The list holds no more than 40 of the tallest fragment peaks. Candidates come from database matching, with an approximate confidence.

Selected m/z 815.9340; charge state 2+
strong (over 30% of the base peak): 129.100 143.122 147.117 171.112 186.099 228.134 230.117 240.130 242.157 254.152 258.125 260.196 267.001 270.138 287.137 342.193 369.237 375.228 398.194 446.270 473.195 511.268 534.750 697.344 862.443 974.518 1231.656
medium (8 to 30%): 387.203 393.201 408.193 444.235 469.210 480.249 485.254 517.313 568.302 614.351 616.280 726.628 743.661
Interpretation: GLTQGTVIESGAAADIK
Posterior probability: 90%
Elemental formula: C69H119N19O26
Precursor error: -2.4 ppm
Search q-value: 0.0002
From protein: Large ribosomal subunit protein uL2 (rplB, Q8NT05)
Species: Corynebacterium glutamicum
Measured neutral mass: 1629.853 Da
Order taken from the database: G1-L2, T3-Q4, G5-V7, I8-A14, I16-K17
Annotation: 171.11 (b_2) | 254.15 (b_3-18) | 260.20 (y_2) | 287.14 (internal TQG) | 375.23 (y_3) | 974.52 (y_10) | 1231.66 (y_13)

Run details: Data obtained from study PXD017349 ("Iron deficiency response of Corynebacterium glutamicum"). The sample under study is from Corynebacterium glutamicum ATCC 13032. Conditions of this sample: strain: ATCC 13032; genotype: wild type; material: cells; medium: glucose minimal medium; time: late exponential phase; treatment: regular iron; dose: 36 µM iron. Proteolysis: trypsin. For these measurements the instrument was TripleTOF 6600.